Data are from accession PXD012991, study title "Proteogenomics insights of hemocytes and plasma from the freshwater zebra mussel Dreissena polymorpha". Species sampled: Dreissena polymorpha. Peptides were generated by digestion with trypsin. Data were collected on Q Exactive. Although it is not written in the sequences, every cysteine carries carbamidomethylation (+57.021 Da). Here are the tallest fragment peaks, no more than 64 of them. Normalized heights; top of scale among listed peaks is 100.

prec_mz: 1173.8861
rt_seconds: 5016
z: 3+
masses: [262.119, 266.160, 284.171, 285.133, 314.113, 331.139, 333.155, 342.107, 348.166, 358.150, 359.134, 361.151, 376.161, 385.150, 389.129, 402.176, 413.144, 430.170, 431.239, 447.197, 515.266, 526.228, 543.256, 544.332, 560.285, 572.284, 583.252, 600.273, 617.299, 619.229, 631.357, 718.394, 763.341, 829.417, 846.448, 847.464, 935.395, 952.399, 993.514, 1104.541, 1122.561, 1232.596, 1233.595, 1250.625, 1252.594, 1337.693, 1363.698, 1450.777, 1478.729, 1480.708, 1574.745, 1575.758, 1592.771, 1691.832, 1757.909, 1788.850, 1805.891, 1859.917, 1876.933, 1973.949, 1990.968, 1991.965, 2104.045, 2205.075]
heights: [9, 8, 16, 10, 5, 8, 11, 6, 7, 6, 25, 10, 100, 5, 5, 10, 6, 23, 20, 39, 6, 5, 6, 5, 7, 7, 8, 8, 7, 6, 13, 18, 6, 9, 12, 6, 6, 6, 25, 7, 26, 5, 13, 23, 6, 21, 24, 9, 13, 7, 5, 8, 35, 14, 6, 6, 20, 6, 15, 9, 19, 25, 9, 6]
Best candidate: NNFALGYSADDFTLNANVNDLQEFQSSIFHK
Estimated probability: 0.98
Mods: none
Formula: C157H227N41O52
Calculated mass: 3518.6379 Da
Precursor error: -0.4 ppm
Share of listed intensity explained: 83%
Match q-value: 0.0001
Protein match: Voltage-dependent anion-selective channel protein 2 (DPMN_181893, A0A9D4DEK2)
Species: Dreissena polymorpha
Measured neutral mass: 3518.636 Da
Order taken from the database: N1-F3, Y7-F12, H30-K31
Labelled peaks: 284.17 y_2 +HK, 431.24 y_3 +F, 544.33 y_4 +I, 631.36 y_5 +S, 718.39 y_6 +S, 846.45 y_7 +Q, 993.51 y_8 +F, 1122.56 y_9 +E, 1250.63 y_10 +Q, 1363.70 y_11 +L, 1478.73 y_12 +D, 1592.77 y_13 +N, 1691.83 y_14 +V, 1805.89 y_15 +N, 1876.93 y_16 +A, 1990.97 y_17 +N, 2104.05 y_18 +L, 2205.08 y_19 +T, 1480.71 y_26^2+, 376.16 b_3 +NNF, 447.20 b_4 +A, 560.29 b_5 +L, 617.30 b_6 +G, 266.16 y_2-18, 829.42 y_7-17, 1104.54 y_9-18, 1232.60 y_10-18, 1233.60 y_10-17, 1574.75 y_13-18, 1575.76 y_13-17, 1788.85 y_15-17, 1859.92 y_16-17, 1973.95 y_17-17, 358.15 b_3-18, 359.13 b_3-17, 430.17 b_4-17, 543.26 b_5-17, 600.27 b_6-17, 763.34 b_7-17, 348.17 a_3, 262.12 internal NF, 285.13 internal FH, 333.16 internal NFA, 389.13 internal SADD, 1991.97 y_17 isotope